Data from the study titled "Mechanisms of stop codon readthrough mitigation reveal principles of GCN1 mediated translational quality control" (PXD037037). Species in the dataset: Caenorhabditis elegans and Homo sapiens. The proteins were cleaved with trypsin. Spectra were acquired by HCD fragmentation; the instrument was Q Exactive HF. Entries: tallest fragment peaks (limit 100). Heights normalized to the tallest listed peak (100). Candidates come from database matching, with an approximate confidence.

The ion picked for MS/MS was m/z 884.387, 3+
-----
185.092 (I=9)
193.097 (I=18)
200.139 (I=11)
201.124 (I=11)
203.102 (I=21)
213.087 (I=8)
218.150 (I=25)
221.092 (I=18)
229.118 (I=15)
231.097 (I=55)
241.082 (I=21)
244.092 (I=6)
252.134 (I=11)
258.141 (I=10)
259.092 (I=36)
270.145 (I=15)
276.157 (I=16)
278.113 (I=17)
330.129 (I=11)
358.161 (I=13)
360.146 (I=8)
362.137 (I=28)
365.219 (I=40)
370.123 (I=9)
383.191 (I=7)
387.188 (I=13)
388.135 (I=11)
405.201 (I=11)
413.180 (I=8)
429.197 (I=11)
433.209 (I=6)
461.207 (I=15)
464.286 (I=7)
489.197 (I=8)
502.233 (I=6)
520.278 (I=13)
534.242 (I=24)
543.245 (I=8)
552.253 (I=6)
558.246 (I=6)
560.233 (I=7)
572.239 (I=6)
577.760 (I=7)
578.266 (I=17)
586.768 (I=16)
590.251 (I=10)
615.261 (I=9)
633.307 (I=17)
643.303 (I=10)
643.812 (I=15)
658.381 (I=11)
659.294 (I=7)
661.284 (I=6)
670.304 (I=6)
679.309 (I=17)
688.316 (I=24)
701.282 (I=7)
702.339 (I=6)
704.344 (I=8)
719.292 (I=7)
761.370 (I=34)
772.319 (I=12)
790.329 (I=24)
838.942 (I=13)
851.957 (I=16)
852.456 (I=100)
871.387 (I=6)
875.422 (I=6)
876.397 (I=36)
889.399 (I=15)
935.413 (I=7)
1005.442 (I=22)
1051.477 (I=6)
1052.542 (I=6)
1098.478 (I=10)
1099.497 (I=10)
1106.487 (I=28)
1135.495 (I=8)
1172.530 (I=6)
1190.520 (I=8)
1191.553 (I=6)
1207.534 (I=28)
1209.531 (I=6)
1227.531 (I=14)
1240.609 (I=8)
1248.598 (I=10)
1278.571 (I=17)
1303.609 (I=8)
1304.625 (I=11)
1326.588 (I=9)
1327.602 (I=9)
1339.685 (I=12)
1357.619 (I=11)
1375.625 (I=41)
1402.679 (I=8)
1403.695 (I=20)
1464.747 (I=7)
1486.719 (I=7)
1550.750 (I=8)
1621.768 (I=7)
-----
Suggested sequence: TEMVEEAVEEEPATTEDGAVEEEK
Reliability: confident, 99%
Mods: none
Chemical formula: C108H171N25O50S
Share of listed intensity explained: 52%
Bond coverage: 19 of 23
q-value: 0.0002
Protein's organism: Caenorhabditis elegans
Precursor neutral mass: 2650.139 Da
Residues whose order the peaks leave open: T1-E2, E23-K24
What each peak is: 231.097 [b2]; 1375.625 [y13]; 876.397 [y8]; 259.092 [internal-EE]; 761.370 [y7]; 1207.534 [y11]; 1106.487 [y10]; 362.137 [b3]; 534.242 [y4]; 688.316 [y13++]; 790.329 [b7]; 1005.442 [y9]; 241.082 [internal-EE-H2O]; 203.102 [y3++]; 1278.571 [y12]; 633.307 [y5]; 679.309 [y13-H2O++]; 276.157 [y2]; 229.118 [internal-VE]; 889.399 [b8]; 461.207 [b4]; 270.145 [internal-PAT]; 387.188 [y3-H2O]; 358.161 [internal-VEE]; 772.319 [b7-H2O]; 1357.619 [y13-H2O]; 252.134 [internal-PAT-H2O]; 388.135 [internal-EEE]; 405.201 [y3]; 429.197 [internal-VEEA]; 201.124 [internal-VE-CO]; 330.129 [internal-EEA]; 590.251 [b5]; 370.123 [internal-EEE-H2O]; 615.261 [internal-PATTED]; 213.087 [b2-H2O]; 704.344 [y6]; 719.292 [b6]; 701.282 [b6-H2O]; 871.387 [b8-H2O]; 244.092 [internal-DGA]; 572.239 [b5-H2O]